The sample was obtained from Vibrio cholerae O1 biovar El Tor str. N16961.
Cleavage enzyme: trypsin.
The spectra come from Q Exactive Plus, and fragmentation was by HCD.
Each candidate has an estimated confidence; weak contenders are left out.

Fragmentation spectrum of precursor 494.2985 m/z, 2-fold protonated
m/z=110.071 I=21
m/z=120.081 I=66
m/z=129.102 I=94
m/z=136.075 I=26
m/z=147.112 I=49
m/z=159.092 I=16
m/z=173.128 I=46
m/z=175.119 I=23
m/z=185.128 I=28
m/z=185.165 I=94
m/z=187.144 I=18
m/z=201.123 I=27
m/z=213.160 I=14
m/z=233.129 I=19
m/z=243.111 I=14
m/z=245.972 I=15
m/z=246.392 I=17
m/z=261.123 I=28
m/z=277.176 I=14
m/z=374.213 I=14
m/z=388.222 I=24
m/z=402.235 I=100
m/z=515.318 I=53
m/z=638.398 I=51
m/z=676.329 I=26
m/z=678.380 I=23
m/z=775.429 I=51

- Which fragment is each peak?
  129.102	y1-H2O
136.075	immonium Y
147.112	y1
185.165	a2
201.123	y2-NH3
213.160	b2
233.129	PY-CO internal
261.123	PY internal
388.222	y7^2+
402.235	y4
515.318	y5
678.380	y6
775.429	y7

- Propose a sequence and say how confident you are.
  VLPYLPSAK (99%)